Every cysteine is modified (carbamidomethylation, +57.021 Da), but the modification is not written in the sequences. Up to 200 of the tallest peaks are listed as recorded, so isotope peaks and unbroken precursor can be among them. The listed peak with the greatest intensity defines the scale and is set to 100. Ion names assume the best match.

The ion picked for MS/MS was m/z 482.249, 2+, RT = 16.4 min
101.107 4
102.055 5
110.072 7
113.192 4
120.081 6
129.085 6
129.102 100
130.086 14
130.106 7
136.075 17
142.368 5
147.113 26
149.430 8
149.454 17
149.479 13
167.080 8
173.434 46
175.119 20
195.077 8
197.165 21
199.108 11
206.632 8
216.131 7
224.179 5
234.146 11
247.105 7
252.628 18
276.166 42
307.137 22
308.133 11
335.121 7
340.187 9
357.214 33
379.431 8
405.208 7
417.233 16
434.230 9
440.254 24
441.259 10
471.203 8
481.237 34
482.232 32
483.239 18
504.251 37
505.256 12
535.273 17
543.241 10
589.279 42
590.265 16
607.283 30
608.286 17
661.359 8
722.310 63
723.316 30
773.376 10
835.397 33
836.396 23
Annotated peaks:
175.119 → y1
276.166 → y2
405.208 → y3
607.283 → y4
722.310 → y5
835.397 → y6
357.214 → b3
589.279 → y4-H2O
590.265 → y4-NH3
224.179 → b2-H2O
340.187 → b3-NH3
101.107 → a1
102.055 → imm E
608.286 → y4 M+1
723.316 → y5 M+1
836.396 → y6 M+1
ID: KIDW[+15.9949]ETR
P(correct): 90%
Elemental formula: C42H66N12O14
Monoisotopic mass: 962.4821 Da
Bond coverage: 6 of 6
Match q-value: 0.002
Protein: N-acetyl sugar amidotransferase (HMPREF0397_1941, D5RFF6)
Order taken from the database: none

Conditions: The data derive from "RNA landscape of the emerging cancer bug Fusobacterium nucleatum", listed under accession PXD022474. This sample is of Fusobacterium nucleatum subsp. nucleatum ATCC 23726 origin. The study maps the RNA landscape of Fusobacterium nucleatum and tests the regulatory sRNA FoxI by proteomics. Total protein or outer membrane fractions were analysed from bacteria carrying an empty vector, a FoxI overexpression plasmid, or a plasmid expressing the mutant FoxI-3C, with a gel region of interest analysed. Recorded for this sample: strain: ATCC 23726. The protein sample was treated with trypsin for digestion. Data were collected with HCD fragmentation on Orbitrap Fusion.